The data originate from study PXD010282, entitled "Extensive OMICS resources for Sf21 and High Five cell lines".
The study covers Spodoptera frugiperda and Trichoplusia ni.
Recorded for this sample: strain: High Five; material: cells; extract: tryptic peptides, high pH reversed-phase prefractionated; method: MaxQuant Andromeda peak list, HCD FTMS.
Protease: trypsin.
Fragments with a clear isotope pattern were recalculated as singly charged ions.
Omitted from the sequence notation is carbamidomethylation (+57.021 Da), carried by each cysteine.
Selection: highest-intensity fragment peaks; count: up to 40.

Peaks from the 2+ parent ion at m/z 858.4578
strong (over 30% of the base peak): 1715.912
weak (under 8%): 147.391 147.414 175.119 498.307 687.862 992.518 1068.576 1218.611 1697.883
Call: LVERPEGTSVWSSLR
Confidence: probable, 90%
Mods: none
Molecular formula: C75H122N22O24
Precursor error: +0.5 ppm
Intensity explained: 94%
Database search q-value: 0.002
Precursor neutral mass: 1714.901 Da
Residues the ladder does not order: L1-E3, P5-E6, G7-V10, W11-L14
What each peak is:
- y1, 175.12
- b4, 498.31
- y12^2, 687.86
- y9, 992.52
- b10, 1068.58
- y11, 1218.61
- precursor, 1715.91